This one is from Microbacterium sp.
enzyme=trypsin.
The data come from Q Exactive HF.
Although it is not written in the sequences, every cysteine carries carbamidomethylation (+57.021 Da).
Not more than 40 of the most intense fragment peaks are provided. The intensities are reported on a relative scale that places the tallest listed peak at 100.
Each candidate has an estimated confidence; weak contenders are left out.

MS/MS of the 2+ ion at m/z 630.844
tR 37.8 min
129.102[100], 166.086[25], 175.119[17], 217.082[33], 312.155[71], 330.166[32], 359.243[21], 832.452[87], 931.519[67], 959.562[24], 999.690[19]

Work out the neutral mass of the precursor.
Neutral mass = 2 × (m/z − 1.00728) = 1259.673 Da.

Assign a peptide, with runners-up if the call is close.
1. DTIVTKEDALR	0.99

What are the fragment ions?
175.119,y1
217.082,b2
312.155,b3-H2O
330.166,b3
359.243,y3
832.452,y7
931.519,y8

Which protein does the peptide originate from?
DNA-directed RNA polymerase subunit beta (NMQ05_03935, A0ACD4B8C8, Microbacterium maritypicum), residues 253 to 263; the same sequence is also encoded elsewhere (other genes: 1).